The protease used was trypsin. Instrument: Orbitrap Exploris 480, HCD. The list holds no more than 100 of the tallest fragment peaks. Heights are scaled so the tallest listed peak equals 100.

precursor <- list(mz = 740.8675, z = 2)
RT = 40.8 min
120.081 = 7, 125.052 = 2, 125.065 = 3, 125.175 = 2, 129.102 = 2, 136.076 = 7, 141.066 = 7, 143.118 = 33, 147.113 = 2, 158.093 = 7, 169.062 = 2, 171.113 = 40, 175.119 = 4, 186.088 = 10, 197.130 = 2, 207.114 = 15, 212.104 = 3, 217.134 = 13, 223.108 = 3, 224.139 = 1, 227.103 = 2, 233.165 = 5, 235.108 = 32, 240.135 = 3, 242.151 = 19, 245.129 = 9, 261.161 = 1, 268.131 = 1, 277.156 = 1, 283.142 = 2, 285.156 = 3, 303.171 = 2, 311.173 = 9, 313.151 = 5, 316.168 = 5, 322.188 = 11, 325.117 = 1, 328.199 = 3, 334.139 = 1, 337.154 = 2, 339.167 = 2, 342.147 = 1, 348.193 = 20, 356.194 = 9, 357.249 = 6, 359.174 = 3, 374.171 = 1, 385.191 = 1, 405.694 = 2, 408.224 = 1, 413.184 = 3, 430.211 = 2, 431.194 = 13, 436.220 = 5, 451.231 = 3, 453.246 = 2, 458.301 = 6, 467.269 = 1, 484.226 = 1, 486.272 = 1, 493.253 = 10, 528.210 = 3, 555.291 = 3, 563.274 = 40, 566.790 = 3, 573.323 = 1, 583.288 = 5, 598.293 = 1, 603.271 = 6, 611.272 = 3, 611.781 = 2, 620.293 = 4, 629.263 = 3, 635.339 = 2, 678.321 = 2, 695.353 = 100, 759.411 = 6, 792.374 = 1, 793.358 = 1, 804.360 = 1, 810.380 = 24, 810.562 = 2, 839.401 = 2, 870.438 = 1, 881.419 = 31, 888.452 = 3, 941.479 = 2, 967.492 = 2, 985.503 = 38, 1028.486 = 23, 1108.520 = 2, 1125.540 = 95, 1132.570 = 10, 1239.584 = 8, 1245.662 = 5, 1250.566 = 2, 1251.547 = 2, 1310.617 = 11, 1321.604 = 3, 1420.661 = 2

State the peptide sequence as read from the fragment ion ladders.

For the precursor at m/z 740.8675 in charge state 2+, the neutral mass is 1479.720 Da.

y ladder as read from the C-terminus, with water plus a proton (19.018) as the base:
y1 175.119: +156.101 = R
y2 322.188: +147.069 = F
y3 451.231: +129.043 = E
y5 695.353: +244.122 = a gap that may be F + P, or L/I + M (this step gives no order)
y6 810.380: +115.027 = D
y7 881.419: +71.039 = A
y8 1028.486: +147.067 = F
y9 1125.540: +97.054 = P
y10 1239.584: +114.044 = N
y11 1310.617: +71.033 = A
MH+ exceeds the last y ion by 170.11, corresponding to a gap that may be A + V, or G + L/I (this step gives no order)

b ions: N-terminus first, starting mass one proton (1.007):
b2 171.113: +170.106 = a gap that may be A + V, or G + L/I (this step gives no order)
b3 242.151: +71.038 = A
b4 356.194: +114.043 = N
b5 453.246: +97.052 = P

So far the sequence reads {170.106}ANPFAD{244.122}EFR, with masses in place of the unread parts.

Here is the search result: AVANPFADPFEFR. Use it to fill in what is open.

- AV: calculated 170.106, observed 170.106
- PF: calculated 244.121, observed 244.122
Whole peptide: calculated 1479.715 Da, measured 1479.720.

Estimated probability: 0.99
Ions assigned: imm F = 120.081; a2 = 143.118; y1-NH3 = 158.093; b2 = 171.113; y1 = 175.119; int. AN = 186.088; int. NP = 212.104; int. PF-CO = 217.134; b3-H2O = 224.139; b3 = 242.151; int. PF = 245.129; int. ANP = 283.142; int. VAN = 285.156; int. PFA = 316.168; y2 = 322.188; a4 = 328.199; int. FAD = 334.139; b4-NH3 = 339.167; b4 = 356.194; int. NPF = 359.174; int. PFE = 374.171; y6++ = 405.694; int. ANPF = 430.211; int. PFAD = 431.194; b5-NH3 = 436.220; y3 = 451.231; b5 = 453.246; y9++ = 563.274; b6-NH3 = 583.288; y10-NH3++ = 611.781; y10++ = 620.293; y5-NH3 = 678.321; y5 = 695.353; y6-H2O = 792.374; y6-NH3 = 793.358; y6 = 810.380; y7 = 881.419; y8 = 1028.486; y9-NH3 = 1108.520; y9 = 1125.540; y10 = 1239.584; y11 = 1310.617